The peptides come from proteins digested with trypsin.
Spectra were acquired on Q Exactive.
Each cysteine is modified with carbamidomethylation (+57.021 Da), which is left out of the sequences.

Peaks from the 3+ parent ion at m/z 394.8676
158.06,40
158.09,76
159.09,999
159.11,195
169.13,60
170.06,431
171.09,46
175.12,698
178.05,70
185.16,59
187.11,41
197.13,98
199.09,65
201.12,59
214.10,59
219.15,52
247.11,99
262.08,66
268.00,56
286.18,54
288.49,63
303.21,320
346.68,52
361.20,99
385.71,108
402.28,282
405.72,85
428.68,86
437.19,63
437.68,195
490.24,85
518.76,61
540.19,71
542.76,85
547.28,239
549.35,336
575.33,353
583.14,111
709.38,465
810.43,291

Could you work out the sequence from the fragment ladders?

The precursor's neutral mass is 1181.581 Da, given m/z 394.8676 and charge 3+.

Take water plus a proton (19.018) as the start and read the y series from the C-terminus:
y1 175.12: +156.10 = R
y2 303.21: +128.09 = K
y3 402.28: +99.07 = V
y4 549.35: +147.07 = F
y5 709.38: +160.03 = C(+57.02)
y6 810.43: +101.05 = T
From the last y ion up to MH+: 372.16 = maybe W + W

Reading, N- to C-terminus: {372.16}TCFVKR (unresolved stretches are given as masses).

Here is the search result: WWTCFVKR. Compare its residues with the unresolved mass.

372.16 Da is WW, whose residues add up to 372.159.
The peptide's calculated mass is 1181.580 Da.

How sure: 99%
Interpreted peaks: y1-NH3 = 158.09; Imm-W = 159.09; y1 = 175.12; int. TC = 262.08; y2-NH3 = 286.18; y2 = 303.21; y5-NH3++ = 346.68; y3 = 402.28; y6++ = 405.72; y7-NH3++ = 490.24; y4 = 549.35; y5 = 709.38; y6 = 810.43